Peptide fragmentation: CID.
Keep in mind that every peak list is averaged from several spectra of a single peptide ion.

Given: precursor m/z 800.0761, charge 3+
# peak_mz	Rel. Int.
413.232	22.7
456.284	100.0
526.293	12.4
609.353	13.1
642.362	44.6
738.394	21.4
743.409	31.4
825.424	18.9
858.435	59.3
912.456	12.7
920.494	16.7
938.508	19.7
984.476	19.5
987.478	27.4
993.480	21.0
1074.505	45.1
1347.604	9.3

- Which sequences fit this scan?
  1. ALVEPVESLLDSASEDTWPAIR (prob. 0.99)

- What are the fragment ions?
  456.28 y4+, 858.44 y7+, 1074.51 y9+, 642.36 y5+, 743.41 y6+, 987.48 y8+, 413.23 b4+, 738.39 b7+, 993.48 y18++, 938.51 b9+, 984.48 y18-H2O++, 825.42 b8+, 920.49 b9-H2O+, 609.35 b6+, 1347.60 y12+